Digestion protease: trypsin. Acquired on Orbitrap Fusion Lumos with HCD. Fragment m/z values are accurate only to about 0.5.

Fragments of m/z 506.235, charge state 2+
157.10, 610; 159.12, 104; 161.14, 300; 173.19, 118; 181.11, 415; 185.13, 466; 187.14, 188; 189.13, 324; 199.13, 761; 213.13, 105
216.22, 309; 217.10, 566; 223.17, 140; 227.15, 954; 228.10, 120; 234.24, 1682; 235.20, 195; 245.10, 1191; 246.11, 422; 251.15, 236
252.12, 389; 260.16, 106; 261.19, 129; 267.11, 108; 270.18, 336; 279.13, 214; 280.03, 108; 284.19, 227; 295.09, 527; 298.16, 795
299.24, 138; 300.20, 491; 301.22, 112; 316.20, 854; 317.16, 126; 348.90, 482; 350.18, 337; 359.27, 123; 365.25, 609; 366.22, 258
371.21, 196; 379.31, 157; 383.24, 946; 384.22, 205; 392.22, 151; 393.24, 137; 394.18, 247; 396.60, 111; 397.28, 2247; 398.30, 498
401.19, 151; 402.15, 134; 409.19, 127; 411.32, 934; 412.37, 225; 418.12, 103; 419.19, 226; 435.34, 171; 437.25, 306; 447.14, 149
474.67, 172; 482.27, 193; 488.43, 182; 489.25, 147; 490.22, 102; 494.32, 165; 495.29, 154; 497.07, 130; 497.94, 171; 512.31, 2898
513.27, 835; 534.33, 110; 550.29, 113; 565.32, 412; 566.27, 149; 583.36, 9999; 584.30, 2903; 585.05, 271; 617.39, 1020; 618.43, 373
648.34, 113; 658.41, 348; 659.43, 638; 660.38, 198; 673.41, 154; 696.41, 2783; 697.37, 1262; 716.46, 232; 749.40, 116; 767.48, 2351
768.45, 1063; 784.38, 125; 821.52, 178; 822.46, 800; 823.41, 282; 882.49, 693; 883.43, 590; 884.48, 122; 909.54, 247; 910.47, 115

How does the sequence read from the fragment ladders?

The neutral mass calculated from the precursor m/z 506.235 and charge 2+ is 1010.455 Da.

y series, C-terminal residue first, counted from water plus a proton (19.018):
y2 234.24: +215.22 = possibly K/Q + S, or N + T (order not shown)
y3 397.28: +163.04 = Y
y4 512.31: +115.03 = D
y5 583.36: +71.05 = A
y6 696.41: +113.05 = L/I
y7 767.48: +71.07 = A
y8 882.49: +115.01 = D
Gap between the last y ion and the whole peptide (MH+): 128.97 = E

b ladder, read from the N-terminal end, beginning with a proton (1.007):
b2 245.10: +244.09 = possibly D + E, or F + P, or L/I + M, or M(+15.99) + P (order not shown)
b3 316.20: +71.10 = A

Result: EDALADY[gap 215.22], incomplete where a mass is shown. Leu and Ile weigh the same, so both are written L.

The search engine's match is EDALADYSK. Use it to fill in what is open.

SK accounts for the 215.22 gap (calc. 215.127).
Whole peptide: calculated 1010.456 Da, measured 1010.455.

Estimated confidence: firm
Peaks accounted for:
* 216.22 = y2-H2O
* 227.15 = b2-H2O
* 234.24 = y2
* 245.10 = b2
* 298.16 = b3-H2O
* 316.20 = b3
* 348.90 = y6++
* 397.28 = y3
* 398.30 = y3 isotope
* 411.32 = b4-H2O
* 412.37 = b4-H2O isotope
* 512.31 = y4
* 513.27 = y4 isotope
* 565.32 = y5-H2O
* 583.36 = y5
* 584.30 = y5 isotope
* 696.41 = y6
* 697.37 = y6 isotope
* 767.48 = y7
* 768.45 = y7 isotope
* 882.49 = y8